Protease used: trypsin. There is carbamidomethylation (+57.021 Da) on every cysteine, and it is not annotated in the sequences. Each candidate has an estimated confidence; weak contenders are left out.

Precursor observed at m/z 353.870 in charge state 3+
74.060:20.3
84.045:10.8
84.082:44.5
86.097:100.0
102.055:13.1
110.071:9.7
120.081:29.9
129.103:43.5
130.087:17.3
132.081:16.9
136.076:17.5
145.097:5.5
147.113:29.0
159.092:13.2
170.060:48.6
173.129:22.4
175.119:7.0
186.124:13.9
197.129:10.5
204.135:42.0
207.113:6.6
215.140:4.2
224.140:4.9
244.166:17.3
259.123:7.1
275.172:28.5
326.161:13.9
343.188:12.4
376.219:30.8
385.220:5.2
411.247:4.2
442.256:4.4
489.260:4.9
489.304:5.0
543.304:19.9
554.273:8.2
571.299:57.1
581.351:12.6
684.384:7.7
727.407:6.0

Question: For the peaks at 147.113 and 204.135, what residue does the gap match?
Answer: For a gap of 57.022, the match is glycine (G), with residue mass 57.021.

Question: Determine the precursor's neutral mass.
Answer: Subtract 1.00728 from the m/z and multiply the result by 3: 1058.588 Da.

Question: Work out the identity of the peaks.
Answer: y1 at 147.113; y1(2+) at 74.060; y2 at 204.135; y3 at 275.172; y4 at 376.219; y5 at 489.304; b2 at 343.188; b3 at 442.256; b4 at 571.299; b5 at 684.384; y1-H2O at 129.103; y1-NH3 at 130.087; y2-H2O at 186.124; b2-NH3 at 326.161; b4-NH3 at 554.273; a4 at 543.304; internal LT-H2O at 197.129; internal LT at 215.140; internal RVE at 385.220; Imm-E-H2O at 84.045; Imm-K-NH3 at 84.082; Imm-L/I at 86.097; Imm-E at 102.055; Imm-W at 159.092

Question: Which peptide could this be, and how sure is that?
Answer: WRVELTAGK
P(correct): 99%
Alternatives: none close

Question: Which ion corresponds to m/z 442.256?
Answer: Ion: b3. m/z: 442.256. Corresponds to the first 3 residues (WRV), charge 1+.

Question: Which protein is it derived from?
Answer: TROVE domain-containing protein (A0A5K4F375), residues 277 to 285 (shared; other genes: 2).